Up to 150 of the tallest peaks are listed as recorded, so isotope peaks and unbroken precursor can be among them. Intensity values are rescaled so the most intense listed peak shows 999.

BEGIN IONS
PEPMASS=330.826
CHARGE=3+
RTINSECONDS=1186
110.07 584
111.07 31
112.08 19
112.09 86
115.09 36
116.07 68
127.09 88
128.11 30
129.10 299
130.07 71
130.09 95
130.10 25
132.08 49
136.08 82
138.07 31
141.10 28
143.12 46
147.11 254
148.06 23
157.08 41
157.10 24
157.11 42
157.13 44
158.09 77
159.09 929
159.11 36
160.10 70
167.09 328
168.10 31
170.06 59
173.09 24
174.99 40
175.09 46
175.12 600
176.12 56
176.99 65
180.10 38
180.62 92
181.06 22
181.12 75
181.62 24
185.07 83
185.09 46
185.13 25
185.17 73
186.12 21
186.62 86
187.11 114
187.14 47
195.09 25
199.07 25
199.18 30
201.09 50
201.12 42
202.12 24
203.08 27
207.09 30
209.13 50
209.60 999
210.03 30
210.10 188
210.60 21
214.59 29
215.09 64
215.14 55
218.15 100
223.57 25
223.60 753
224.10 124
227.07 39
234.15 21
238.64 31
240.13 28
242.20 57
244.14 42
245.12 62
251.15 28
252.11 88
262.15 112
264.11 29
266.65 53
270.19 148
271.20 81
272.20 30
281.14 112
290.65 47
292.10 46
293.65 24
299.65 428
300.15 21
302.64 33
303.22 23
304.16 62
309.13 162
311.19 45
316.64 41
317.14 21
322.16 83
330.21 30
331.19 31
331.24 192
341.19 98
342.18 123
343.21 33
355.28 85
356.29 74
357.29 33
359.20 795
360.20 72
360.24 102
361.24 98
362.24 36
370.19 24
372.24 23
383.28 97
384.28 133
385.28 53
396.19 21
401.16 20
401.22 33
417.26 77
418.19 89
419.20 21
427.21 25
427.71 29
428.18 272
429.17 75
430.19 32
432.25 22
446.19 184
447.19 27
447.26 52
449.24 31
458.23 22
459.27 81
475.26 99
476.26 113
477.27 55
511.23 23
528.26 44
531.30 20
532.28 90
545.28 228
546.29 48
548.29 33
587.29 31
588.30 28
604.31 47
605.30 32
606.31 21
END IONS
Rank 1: H[Carbamidomethyl]NHWPSR
How sure: weak, 45%
Other contenders: [Carbamidomethyl]-HNHWPSR - very weak, 15%; HNH[Carbamidomethyl]WPSR - very weak, 5%
Positional isomers that this scan does not fully resolve.
Matched peaks for the first candidate:
- 110.07: immonium H
- 111.07: immonium H isotope
- 112.09: immonium R-NH3
- 157.10: int(PS-CO)
- 157.11: y1-H2O
- 158.09: y1-NH3
- 159.09: immonium W
- 160.10: immonium W isotope
- 167.09: a1
- 168.10: a1 isotope
- 175.12: y1
- 176.12: y1 isotope
- 180.10: y3²⁺
- 185.09: int(PS)
- 214.59: b3-H2O²⁺
- 215.09: b3-NH3²⁺
- 223.60: b3²⁺
- 224.10: b3²⁺ isotope
- 244.14: y2-H2O
- 245.12: y2-NH3
- 252.11: int(NH)
- 262.15: y2
- 281.14: a2
- 292.10: b2-NH3
- 309.13: b2
- 316.64: b4²⁺
- 317.14: b4²⁺ isotope
- 341.19: y3-H2O
- 342.18: y3-NH3
- 359.20: y3
- 418.19: a3
- 419.20: a3 isotope
- 428.18: b3-H2O
- 446.19: b3
- 447.19: b3 isotope
- 528.26: y4-NH3
- 545.28: y4
- 546.29: y4 isotope

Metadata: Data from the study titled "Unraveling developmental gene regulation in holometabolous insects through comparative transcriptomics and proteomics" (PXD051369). Organism(s): Bombyx mori. Conditions of this sample: material: whole animal; time: egg, freshly laid (white); stage: egg. Proteolytic enzyme: trypsin. Measured on Orbitrap Exploris 480 (HCD).